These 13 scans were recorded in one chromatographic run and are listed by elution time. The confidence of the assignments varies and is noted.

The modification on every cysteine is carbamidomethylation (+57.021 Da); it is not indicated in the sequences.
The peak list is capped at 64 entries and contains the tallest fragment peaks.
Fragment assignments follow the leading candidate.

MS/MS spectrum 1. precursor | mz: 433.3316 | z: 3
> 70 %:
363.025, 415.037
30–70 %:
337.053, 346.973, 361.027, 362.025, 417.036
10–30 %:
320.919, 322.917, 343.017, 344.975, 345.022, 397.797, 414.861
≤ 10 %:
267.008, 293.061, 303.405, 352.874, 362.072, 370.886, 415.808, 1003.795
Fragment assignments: none
Putative peptide: none found

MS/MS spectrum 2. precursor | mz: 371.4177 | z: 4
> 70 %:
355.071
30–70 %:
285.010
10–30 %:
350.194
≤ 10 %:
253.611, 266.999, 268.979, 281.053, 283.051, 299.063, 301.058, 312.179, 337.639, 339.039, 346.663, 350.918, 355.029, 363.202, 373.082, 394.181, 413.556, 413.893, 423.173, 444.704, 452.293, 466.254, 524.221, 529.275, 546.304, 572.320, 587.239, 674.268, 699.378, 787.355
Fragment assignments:
ion	m/z
y2 +HR	312.179
y4 +CD	587.239
y5 +S	674.268
y5^2	337.639
y6 +L	787.355
y6^2	394.181
y7^2 +T	444.704
b3 +KM(+15.99)M(+15.99)	423.173
b4 +T	524.221
b4-18^2	253.611
Putative peptide: KM(+15.99)M(+15.99)TATLSCDHR (probable)
Calculated mass: 1481.6425 Da; Matched intensity: 14%; Species: Myxococcus xanthus

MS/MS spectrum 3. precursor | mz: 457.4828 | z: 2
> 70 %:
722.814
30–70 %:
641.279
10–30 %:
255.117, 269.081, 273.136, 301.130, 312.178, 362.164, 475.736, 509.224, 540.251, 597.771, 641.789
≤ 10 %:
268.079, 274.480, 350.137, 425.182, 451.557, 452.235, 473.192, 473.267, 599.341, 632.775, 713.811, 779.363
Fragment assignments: none
Putative peptide: unknown

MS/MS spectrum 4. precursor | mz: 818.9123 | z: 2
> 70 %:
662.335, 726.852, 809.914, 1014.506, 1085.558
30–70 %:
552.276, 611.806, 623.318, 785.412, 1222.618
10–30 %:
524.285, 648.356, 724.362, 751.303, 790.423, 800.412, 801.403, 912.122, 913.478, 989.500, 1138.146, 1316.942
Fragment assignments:
ion	m/z
y6	648.356
y7 +H	785.412
y8 +Q	913.478
y9 +T	1014.506
y10 +A	1085.558
y11 +H	1222.618
y11^2	611.806
y12^2 +T	662.335
y13^2 +E	726.852
b5	552.276
b6 +A	623.318
b7 +T	724.362
a5	524.285
parent-18^2	809.914
Putative peptide: AIETHATQHGMSVVR (secure)
Calculated mass: 1635.8151 Da; Matched intensity: 85%; Species: Myxococcus xanthus

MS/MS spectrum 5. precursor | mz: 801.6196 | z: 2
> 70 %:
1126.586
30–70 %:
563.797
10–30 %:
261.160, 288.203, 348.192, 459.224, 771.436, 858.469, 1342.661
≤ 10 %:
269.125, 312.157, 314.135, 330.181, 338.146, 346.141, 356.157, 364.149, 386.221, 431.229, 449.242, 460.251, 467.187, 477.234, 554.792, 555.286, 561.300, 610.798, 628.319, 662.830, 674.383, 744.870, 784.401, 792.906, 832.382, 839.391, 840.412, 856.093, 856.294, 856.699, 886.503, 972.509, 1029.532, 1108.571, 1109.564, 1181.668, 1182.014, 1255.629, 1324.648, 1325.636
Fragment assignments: none
Putative peptide: none found
Several fragments fit a peptide of similar m/z: FLSEPGNSPLTGDLR/2 at m/z 801.91, with b2 261.160, y2 288.203, b3 348.192, y4 460.251, b4 477.234, y5 561.300, y6 674.383, y7 771.436, b8 832.382, y8 858.469, y9 972.509, y10 1029.532, y11 1126.586, y12 1255.629, y13 1342.661

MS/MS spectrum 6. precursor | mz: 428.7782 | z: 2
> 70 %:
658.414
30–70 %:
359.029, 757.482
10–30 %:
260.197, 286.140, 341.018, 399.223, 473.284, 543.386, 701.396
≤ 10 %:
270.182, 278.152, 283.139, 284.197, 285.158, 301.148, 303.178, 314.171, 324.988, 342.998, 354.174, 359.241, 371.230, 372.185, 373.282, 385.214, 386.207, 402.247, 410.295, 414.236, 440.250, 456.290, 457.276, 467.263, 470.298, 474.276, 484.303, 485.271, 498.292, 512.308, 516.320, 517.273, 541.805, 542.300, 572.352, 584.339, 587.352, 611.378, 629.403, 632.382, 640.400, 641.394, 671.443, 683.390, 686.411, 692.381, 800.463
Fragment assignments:
ion	m/z
y2 +LK	260.197
y3 +I	373.282
y5 +LG	543.386
y6 +D	658.414
y7 +V	757.482
b3 +VVD	314.171
y6-18	640.400
LGI internal	284.197
DLG internal	286.140
DLGI internal	399.223
Putative peptide: VVDLGILK (favoured)
Another precursor seems to contribute: SAAAALVEVAVQR/3 at m/z 428.91, with y2 303.178, b5 372.185, y3 402.247, y4 473.284, b6 485.271, y5 572.352, b7 584.339, y6 701.396, y7 800.463

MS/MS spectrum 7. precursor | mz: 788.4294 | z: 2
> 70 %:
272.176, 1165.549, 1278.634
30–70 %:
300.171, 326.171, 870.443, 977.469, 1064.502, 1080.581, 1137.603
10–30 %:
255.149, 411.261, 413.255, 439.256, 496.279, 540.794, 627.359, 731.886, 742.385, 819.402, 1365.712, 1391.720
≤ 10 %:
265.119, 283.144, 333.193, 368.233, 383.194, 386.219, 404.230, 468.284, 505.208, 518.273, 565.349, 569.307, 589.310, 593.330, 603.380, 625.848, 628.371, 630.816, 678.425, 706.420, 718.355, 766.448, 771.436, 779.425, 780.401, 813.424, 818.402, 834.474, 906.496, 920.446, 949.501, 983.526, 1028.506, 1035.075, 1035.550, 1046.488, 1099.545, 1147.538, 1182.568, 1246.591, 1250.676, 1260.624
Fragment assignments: none
Putative peptide: unidentified
Several fragments fit a peptide of similar m/z: LPDLGPIGANGLANPR/2 at m/z 787.94, with b3 326.171, b4 439.256, b5 496.279, b6 593.330, y6 627.359, b9 834.474

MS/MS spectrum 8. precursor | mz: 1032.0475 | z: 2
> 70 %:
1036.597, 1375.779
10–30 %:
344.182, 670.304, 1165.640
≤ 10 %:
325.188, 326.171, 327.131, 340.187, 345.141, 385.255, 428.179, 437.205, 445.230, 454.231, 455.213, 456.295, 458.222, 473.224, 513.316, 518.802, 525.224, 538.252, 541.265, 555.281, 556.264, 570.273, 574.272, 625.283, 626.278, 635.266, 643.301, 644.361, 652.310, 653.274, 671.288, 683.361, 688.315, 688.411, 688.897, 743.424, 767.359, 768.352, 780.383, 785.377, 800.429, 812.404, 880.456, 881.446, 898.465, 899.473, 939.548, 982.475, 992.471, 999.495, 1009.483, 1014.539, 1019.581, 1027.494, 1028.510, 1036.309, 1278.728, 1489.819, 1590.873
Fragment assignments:
ion	m/z
y3 +PLR	385.255
y4 +A	456.295
y5 +G	513.316
y6 +M	644.361
y7 +V	743.424
y9 +PV	939.548
y10 +P	1036.597
y10^2	518.802
y11 +E	1165.640
y12 +I	1278.728
y13 +P	1375.779
y14 +N	1489.819
y15 +T	1590.873
b3 +TEL	344.182
b4 +E	473.224
b5 +T	574.272
b6 +N	688.315
b7 +P	785.377
b9 +IE	1027.494
y10-17	1019.581
b3-18	326.171
b4-18	455.213
b5-18	556.264
b6-18	670.304
b6-17	671.288
b7-18	767.359
b9-18	1009.483
a4	445.230
a9	999.495
NPI internal	325.188
ETN-18 internal	327.131
PIE internal	340.187
ETN internal	345.141
NPIE internal	454.231
LETN internal	458.222
Putative peptide: TELETNPIEPPVVMGAPLR (secure)
Calculated mass: 2062.0769 Da; Matched intensity: 83%; Species: Myxococcus xanthus

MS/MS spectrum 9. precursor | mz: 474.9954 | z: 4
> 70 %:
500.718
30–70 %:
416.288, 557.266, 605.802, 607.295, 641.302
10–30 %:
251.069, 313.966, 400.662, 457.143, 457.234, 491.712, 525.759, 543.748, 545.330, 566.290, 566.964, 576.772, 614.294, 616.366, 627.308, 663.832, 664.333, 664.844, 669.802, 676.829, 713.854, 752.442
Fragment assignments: none
Putative peptide: none found

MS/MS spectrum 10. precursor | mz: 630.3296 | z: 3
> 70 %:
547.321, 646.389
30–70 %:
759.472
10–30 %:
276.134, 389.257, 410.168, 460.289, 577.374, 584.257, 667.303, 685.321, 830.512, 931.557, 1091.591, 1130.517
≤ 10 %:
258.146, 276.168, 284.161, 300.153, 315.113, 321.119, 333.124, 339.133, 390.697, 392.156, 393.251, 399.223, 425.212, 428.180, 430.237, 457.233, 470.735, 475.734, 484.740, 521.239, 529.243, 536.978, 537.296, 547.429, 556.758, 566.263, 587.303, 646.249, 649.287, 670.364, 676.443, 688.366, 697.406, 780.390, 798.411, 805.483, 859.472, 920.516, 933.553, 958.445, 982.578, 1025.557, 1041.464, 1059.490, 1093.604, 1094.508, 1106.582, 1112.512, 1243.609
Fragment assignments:
ion	m/z
y2 +TR	276.168
y3 +L	389.257
y4 +A	460.289
y5 +S	547.321
y6 +V	646.389
y7 +L	759.472
y8 +A	830.512
y9 +T	931.557
y10 +C	1091.591
b5	428.180
b8 +GVT	685.321
b9 +I	798.411
b10 +C	958.445
b11 +T	1059.490
b12 +A	1130.517
b13 +L	1243.609
y10-18^2	537.296
b4-18	339.133
b5-18	410.168
b7-18	566.263
b8-18	667.303
b9-18	780.390
b11-18	1041.464
b12-18	1112.512
GVT internal	258.146
CTA-18 internal	315.113
CTA internal	333.124
Putative peptide: DGPSAGVTICTALVSALTR (secure)
Calculated mass: 1887.9724 Da; Matched intensity: 72%

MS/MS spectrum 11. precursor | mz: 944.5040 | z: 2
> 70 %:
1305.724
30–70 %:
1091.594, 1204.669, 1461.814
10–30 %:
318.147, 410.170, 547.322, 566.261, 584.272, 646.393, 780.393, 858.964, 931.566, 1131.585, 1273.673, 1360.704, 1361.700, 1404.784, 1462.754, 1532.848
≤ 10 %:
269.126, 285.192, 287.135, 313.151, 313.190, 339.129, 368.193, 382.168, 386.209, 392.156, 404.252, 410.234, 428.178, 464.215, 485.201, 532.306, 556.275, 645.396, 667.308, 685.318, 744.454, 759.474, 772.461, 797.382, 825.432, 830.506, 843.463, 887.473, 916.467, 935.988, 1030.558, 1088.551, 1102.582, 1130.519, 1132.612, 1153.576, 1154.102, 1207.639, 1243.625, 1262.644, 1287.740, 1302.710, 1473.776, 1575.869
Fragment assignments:
ion	m/z
y8	772.461
y10 +EE	1030.558
y11 +T	1131.585
y12 +M	1262.644
y14 +SL	1462.754
b4	313.190
a4	285.192
parent-17^2	935.988
Putative peptide: AAGLLSLMTEEGLEGVVAK (favoured)
Another precursor seems to contribute: DGPSAGVTICTALVSALTR/2 at m/z 944.99, with b5 428.178, b6 485.201, y5 547.322, b7 584.272, y6 646.393, b8 685.318, y7 759.474, y9 931.566, y10 1091.594, b12 1130.519, y12 1305.724, y14 1461.814

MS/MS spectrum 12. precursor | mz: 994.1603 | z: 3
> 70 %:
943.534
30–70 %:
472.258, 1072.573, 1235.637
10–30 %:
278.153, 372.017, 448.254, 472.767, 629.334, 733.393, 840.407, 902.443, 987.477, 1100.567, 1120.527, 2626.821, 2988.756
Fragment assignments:
ion	m/z
y2 +MK	278.153
y4 +GL	448.254
y7 +GVE	733.393
y9 +PL	943.534
y10 +E	1072.573
y11 +Y	1235.637
b8	840.407
b9 +F	987.477
b10 +L	1100.567
PGDVFL internal	629.334
Putative peptide: LQTEPGDVFLLCSDGLYEPLGVEGLMK (probable)
Calculated mass: 2979.4609 Da; Matched intensity: 71%; Species: Myxococcus xanthus

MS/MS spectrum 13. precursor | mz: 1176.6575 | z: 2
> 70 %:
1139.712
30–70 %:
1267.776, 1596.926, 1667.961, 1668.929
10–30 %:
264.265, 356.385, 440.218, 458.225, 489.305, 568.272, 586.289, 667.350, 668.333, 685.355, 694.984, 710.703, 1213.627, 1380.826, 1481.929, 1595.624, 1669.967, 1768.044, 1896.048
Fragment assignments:
ion	m/z
y5	489.305
y11	1139.712
y12 +Q	1267.776
y15 +DTL	1596.926
y16 +A	1667.961
b5	458.225
b6 +Q	586.289
b7 +V	685.355
b12	1213.627
b5-18	440.218
b6-18	568.272
b7-18	667.350
b7-17	668.333
Putative peptide: ESGLAQVADTLQPEVVLLAVTAK (probable)
Calculated mass: 2351.2948 Da; Matched intensity: 65%; Species: Myxococcus xanthus

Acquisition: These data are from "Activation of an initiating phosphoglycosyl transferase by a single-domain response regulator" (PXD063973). Sampled organism(s): Myxococcus xanthus DK 1622. Recorded for this sample: strain: DK1622 background; material: cells. Protease used: trypsin. Instrument used: Orbitrap Exploris 480. Fragmentation used: HCD.